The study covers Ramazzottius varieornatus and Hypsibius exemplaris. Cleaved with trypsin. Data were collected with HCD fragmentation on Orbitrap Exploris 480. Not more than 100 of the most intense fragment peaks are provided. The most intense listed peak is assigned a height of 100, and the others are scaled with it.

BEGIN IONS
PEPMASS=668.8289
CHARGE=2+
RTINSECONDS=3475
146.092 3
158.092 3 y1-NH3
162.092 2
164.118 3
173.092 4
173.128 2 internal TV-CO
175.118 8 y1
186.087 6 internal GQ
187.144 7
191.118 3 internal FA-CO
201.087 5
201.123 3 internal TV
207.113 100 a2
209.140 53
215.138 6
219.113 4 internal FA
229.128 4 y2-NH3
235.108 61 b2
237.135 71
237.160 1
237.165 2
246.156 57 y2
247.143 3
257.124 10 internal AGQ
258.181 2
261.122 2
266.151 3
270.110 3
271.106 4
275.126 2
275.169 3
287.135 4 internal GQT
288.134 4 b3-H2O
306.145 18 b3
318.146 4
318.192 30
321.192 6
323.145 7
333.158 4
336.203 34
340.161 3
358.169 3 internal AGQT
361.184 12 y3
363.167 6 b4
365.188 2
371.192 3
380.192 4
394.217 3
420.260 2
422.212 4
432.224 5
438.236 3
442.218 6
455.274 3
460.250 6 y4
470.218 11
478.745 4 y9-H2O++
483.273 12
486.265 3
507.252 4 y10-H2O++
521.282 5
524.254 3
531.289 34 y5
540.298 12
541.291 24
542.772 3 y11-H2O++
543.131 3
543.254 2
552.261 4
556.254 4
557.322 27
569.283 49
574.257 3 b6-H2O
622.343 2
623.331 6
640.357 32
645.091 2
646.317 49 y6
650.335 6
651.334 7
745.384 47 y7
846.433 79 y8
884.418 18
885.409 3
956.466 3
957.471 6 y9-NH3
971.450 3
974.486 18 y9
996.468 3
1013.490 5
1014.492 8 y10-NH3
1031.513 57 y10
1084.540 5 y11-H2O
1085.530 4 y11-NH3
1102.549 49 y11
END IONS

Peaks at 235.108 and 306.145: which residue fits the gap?
Peak-to-peak difference 71.037; matches alanine (A), residue mass 71.037.

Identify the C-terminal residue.
Arginine (R)

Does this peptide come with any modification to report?
No, none to report.

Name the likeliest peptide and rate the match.
SFAGQTVDAVDAR (high)

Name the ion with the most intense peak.
Identity of m/z 207.113: a2 - the first 2 residues (SF), charge 1+, minus CO.

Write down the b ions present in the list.
b2, b3 and b4.